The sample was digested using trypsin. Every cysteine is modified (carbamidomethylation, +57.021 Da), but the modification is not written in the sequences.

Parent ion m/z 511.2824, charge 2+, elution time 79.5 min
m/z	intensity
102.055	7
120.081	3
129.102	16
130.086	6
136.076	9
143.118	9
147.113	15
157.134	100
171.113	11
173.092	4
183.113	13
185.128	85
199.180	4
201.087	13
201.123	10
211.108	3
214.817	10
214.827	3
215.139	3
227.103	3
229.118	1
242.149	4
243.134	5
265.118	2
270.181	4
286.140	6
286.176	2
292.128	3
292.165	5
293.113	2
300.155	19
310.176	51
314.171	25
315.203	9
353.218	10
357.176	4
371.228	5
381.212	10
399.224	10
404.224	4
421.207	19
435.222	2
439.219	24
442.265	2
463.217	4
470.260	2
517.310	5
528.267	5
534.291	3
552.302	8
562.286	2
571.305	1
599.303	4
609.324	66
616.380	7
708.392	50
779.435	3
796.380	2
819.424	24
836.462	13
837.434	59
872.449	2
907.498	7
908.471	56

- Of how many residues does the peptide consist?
  It has 9 residues.

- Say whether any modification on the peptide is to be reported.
  Modifications to report: none.

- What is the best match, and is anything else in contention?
  LAEVGLEYK [secure, 99%]

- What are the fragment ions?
  147.113 [y1] | 310.176 [y2] | 439.219 [y3] | 552.302 [y4] | 609.324 [y5] | 708.392 [y6] | 837.434 [y7] | 908.471 [y8] | 185.128 [b2] | 314.171 [b3] | 470.260 [b5] | 129.102 [y1-H2O] | 130.086 [y1-NH3] | 292.165 [y2-H2O] | 421.207 [y3-H2O] | 534.291 [y4-H2O] | 819.424 [y7-H2O] | 157.134 [a2] | 286.176 [a3] | 442.265 [a5] | 143.118 [int(GL-CO)] | 171.113 [int(GL)] | 173.092 [int(AE-CO)] | 201.087 [int(AE)] | 201.123 [int(EV-CO)] | 211.108 [int(EV-H2O)] | 215.139 [int(LE-CO)] | 229.118 [int(EV)] | 243.134 [int(LE)] | 265.118 [int(EY-CO)] | 270.181 [int(VGL)] | 286.140 [int(EVG)] | 293.113 [int(EY)] | 300.155 [int(AEV)] | 357.176 [int(AEVG)] | 399.224 [int(EVGL)] | 463.217 [int(GLEY)] | 102.055 [imm(E)] | 136.076 [imm(Y)]

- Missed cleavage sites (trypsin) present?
  None were missed.

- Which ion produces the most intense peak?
  The ion a2 gives the peak at m/z 157.134; it corresponds to the first 2 residues (LA), charge 1+, minus CO.

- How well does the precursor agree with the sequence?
  Compared with the calculated m/z (511.2819), the error amounts to +1.1 ppm.